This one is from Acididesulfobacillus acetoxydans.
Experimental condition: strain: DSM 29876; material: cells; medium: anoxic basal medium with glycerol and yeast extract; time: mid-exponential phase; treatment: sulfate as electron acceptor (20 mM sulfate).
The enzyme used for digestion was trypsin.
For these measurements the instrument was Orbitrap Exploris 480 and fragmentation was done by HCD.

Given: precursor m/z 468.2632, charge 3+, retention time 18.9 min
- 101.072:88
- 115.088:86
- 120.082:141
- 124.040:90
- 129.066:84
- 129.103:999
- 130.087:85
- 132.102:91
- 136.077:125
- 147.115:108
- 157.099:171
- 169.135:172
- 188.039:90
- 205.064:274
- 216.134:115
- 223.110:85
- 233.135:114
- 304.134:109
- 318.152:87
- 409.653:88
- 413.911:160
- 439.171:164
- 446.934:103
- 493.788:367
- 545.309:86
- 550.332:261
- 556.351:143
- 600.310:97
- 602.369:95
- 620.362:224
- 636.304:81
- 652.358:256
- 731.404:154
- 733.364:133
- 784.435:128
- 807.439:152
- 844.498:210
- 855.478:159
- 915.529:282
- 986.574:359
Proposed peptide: VGM[Oxidation]IAAIERGEKI
ID confidence: 99%
Chemical formula: C60H107N17O19S | Precursor error: +2.0 ppm | Explained intensity: 59% | Backbone bonds with an ion: 9 of 12 | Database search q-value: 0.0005 | Source protein: Galactose-6-phosphate isomerase/Ribose-5-phosphate isomerase (DEACI_0368, A0A8S0WVN3) | Taxon: Acididesulfobacillus acetoxydans | Order not fixed by the main ion series: R9-K12
Fragment annotation:
129.103	a2
132.102	y1
157.099	b2
205.064	internal-GM[Oxidation]
304.134	b3
318.152	internal-GM[Oxidation]I
446.934	p-CH4SO+++
493.788	y9++
550.332	y10++
602.369	y5
620.362	y12-CH4SO++
652.358	y12++
731.404	y6
844.498	y7
915.529	y8
986.574	y9